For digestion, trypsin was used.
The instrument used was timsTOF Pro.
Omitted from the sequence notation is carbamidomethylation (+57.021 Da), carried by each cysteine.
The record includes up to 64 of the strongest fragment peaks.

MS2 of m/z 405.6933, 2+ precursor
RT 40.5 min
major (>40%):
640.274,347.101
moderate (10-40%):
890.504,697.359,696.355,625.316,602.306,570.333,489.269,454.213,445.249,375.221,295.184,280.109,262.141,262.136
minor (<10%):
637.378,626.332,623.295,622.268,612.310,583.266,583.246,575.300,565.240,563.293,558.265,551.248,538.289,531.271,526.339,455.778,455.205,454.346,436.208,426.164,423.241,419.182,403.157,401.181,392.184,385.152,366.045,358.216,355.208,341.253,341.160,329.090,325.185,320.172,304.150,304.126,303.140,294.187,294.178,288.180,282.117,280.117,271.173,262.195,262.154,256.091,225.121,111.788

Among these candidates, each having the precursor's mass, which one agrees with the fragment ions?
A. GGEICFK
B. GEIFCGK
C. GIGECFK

(C)
For the b and y ions, the match counts are 2 for A, 0 for B and 4 for C.

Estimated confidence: 0.99
Peak identities: 294.178 = y2 | 329.090 = internal GEC-H2O | 347.101 = internal GEC | 454.213 = y3 | 565.240 = y4-H2O | 583.246 = y4 | 622.268 = y5-H2O | 640.274 = y5